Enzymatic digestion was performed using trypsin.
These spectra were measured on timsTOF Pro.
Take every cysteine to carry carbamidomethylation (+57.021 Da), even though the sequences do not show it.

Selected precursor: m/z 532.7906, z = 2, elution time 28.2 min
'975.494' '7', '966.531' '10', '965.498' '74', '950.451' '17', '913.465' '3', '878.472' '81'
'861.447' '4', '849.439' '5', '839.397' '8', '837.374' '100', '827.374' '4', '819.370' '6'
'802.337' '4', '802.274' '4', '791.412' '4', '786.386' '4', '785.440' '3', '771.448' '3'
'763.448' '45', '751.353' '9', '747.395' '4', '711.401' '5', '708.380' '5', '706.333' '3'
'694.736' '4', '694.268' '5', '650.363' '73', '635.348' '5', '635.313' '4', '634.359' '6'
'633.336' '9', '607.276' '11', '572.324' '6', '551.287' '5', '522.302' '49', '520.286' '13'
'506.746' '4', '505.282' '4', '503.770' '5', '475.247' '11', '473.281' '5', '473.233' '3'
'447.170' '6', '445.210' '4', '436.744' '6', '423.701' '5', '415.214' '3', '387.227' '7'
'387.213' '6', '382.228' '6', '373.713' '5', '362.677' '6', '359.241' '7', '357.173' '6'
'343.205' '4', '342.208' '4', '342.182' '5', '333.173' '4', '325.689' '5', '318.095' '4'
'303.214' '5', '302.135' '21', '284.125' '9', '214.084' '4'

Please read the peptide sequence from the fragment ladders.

Precursor (2+) at m/z 532.7906: neutral mass 1063.567 Da.

y series, C-terminal residue first, counted from water plus a proton (19.018):
y 359.241: +340.223 = residues not identified by this step
y 522.302: +163.061 = Y
y 650.363: +128.061 = Q
y 763.448: +113.085 = L/I
y 878.472: +115.024 = D
y 965.498: +87.026 = S
From: last y ion; to: whole peptide (MH+); difference: 99.08 = V

Series: b; read from: N-terminus; start: a proton (1.007):
b 302.135: +301.128 = residues not identified by this step
b 415.214: +113.079 = L/I
b 706.333: +291.119 = a gap consistent with Q + Y
From the end of the b ladder to the whole peptide (MH+, less water): 340.23 = residues not identified by this step

From these steps alone: VSDLQY[340.223 Da]. Any L could be I.

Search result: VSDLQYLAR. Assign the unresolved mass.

340.223 = LAR (calculated 340.222)
Calculated mass 1063.566 Da; observed 1063.567 Da.

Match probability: 99%
Peak annotations:
mz,ion
284.125,b(3)-18
302.135,b(3)
325.689,y(5)^2
342.208,y(3)-17
359.241,y(3)
373.713,y(6)-17^2
382.228,y(6)^2
415.214,b(4)
505.282,y(4)-17
522.302,y(4)
633.336,y(5)-17
650.363,y(5)
706.333,b(6)
763.448,y(6)
861.447,y(7)-17
878.472,y(7)
965.498,y(8)